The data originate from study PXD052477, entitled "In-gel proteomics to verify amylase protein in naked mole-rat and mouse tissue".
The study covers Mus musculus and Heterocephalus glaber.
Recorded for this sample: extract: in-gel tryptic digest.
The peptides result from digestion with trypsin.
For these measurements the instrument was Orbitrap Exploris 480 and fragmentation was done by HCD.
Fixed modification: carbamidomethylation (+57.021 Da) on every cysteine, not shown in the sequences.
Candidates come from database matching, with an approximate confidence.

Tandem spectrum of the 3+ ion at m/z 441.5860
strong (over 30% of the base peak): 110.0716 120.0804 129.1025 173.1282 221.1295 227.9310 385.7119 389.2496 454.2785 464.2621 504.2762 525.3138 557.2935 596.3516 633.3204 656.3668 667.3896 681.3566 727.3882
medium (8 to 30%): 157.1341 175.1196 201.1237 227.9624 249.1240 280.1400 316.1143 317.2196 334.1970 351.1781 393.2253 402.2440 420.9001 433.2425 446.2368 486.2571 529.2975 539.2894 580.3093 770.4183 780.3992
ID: KLDEAVAAAHLGK 0.99
Calculated monoisotopic mass: 1321.7354 Da; Explained intensity: 47%; Cleavages seen: 7 of 12; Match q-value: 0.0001; Source protein: Adenosylhomocysteinase (AHCY, G5BPT7); Position in protein: 389-401; Measured neutral mass: 1321.736 Da; Order not fixed by the main ion series: K1-E4, L11-K13
Interpreted peaks:
110.0716	imm(H)
129.1025	y1-H2O
280.1400	internal AAH
316.1143	internal DEA
317.2196	y3
334.1970	y7²⁺
351.1781	internal AAAH
393.2253	internal AAHL
454.2785	y4
486.2571	b4
525.3138	y5
529.2975	a5
539.2894	b5-H2O
557.2935	b5
580.3093	b12-NH3²⁺
596.3516	y6
656.3668	b6
667.3896	y7